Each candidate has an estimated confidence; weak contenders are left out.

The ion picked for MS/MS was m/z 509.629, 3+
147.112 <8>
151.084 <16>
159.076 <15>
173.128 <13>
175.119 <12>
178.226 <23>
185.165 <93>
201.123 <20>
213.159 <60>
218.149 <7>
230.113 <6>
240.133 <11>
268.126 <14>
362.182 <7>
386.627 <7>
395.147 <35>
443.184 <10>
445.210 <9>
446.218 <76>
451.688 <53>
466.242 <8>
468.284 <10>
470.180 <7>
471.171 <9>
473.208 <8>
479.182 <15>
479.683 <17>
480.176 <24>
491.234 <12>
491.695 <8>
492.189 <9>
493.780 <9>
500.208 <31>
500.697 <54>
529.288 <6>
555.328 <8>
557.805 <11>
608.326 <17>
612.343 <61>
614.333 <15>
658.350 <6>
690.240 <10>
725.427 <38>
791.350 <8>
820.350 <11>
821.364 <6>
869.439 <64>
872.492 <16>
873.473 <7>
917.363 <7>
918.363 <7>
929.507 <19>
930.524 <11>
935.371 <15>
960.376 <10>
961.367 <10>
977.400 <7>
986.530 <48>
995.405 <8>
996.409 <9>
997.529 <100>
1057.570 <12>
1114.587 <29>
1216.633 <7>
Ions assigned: y1 147.112; y2 218.149; y4 468.284; y5 555.328; y6 612.343; y7 725.427; y8 872.492; y9 929.507; y10 986.530; y10++ 493.780; y11 1057.570; y11++ 529.288; y12 1114.587; y12++ 557.805; y13++ 608.326; b2 213.159; y2-NH3 201.123; a2 185.165; internal TGA 230.113
Suggested sequence: VLVTGAGGFIGSHLAK
Confidence: 99%
Not ruled out: -
Formula: C70H115N19O19
Theoretical neutral mass: 1525.8617 Da
Share of listed intensity explained: 37%
Bonds covered: 13 of 15
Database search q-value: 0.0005
Residues whose order the peaks leave open: V1-L2, H13-L14

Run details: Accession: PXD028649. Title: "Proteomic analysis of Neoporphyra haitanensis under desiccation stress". The sample analysed here came from Pyropia haitanensis. Sample details: material: thalli; treatment: desiccation to 5% relative water content. The digesting enzyme was trypsin. The spectra come from Orbitrap Fusion Lumos, and fragmentation was by HCD.